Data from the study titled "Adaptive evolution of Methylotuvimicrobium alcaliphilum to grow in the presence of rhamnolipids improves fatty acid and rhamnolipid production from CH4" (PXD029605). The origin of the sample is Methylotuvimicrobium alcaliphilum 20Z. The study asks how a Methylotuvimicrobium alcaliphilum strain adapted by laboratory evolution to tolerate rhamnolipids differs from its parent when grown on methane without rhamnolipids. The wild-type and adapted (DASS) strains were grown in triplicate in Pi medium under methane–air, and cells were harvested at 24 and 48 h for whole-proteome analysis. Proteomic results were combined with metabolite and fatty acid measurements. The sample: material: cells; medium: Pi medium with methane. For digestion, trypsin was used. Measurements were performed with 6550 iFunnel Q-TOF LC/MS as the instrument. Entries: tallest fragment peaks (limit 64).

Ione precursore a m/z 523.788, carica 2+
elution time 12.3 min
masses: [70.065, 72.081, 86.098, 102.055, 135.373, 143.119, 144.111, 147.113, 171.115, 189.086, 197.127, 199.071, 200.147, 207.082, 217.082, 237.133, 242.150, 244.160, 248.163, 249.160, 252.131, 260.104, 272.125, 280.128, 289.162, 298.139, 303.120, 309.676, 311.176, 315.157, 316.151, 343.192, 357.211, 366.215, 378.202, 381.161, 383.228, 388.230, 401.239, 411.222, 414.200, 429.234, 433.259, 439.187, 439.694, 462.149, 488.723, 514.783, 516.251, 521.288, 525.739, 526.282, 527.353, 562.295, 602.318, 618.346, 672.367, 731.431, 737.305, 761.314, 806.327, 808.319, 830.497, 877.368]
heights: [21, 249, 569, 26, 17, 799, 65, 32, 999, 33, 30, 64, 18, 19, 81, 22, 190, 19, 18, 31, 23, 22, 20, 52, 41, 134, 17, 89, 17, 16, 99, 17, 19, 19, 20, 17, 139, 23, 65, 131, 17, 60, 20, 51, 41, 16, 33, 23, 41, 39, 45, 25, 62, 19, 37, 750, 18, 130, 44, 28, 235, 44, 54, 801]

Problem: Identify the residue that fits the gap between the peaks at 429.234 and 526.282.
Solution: The residue mass of proline (P) is 97.053, which matches the gap of 97.048.

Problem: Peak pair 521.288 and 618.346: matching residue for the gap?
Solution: Measured gap 97.058 versus residue mass 97.053: a match to proline (P).

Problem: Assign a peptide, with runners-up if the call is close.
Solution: ESVLPSSVTK
ID confidence: almost certain
Other candidates: none

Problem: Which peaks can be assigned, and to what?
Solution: 147.113 y(1); 248.163 y(2); 521.288 y(5); 618.346 y(6); 309.676 y(6)^2; 731.431 y(7); 366.215 y(7)^2; 830.497 y(8); 217.082 b(2); 316.151 b(3); 429.234 b(4); 526.282 b(5); 357.211 y(7)-H2O^2; 199.071 b(2)-H2O; 298.139 b(3)-H2O; 411.222 b(4)-H2O; 102.055 a(1); 189.086 a(2); 401.239 a(4); 514.783 parent-H2O^2; 272.125 int. PSS; 70.065 P immonium; 72.081 V immonium; 86.098 L/I immonium

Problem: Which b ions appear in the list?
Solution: b2, b3, b4 and b5.

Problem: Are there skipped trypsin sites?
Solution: There are none.